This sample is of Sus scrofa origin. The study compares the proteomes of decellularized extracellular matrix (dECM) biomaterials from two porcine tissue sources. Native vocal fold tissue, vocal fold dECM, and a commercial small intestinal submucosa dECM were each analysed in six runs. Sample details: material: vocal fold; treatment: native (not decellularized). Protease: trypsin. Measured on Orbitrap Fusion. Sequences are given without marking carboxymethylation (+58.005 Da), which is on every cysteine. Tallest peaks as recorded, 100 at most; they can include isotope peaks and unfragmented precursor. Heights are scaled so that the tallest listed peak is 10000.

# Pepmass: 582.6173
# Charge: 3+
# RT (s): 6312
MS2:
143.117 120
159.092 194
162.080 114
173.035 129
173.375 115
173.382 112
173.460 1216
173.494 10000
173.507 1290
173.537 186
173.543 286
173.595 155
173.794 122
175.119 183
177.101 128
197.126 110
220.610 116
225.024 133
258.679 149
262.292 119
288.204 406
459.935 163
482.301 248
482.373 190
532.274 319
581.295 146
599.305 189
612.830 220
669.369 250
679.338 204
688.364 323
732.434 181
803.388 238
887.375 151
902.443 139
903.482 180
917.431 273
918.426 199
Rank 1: EAALVDMVNDGVEDLR [90%]
Calculated mass: 1744.8302 Da
Share of listed intensity explained: 10%
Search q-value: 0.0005
Observed mass: 1744.830 Da
Identified fragments:
  175.119 y1
  288.204 y2
  532.274 y4
  688.364 y6
  803.388 y7
  917.431 y8
  599.305 b6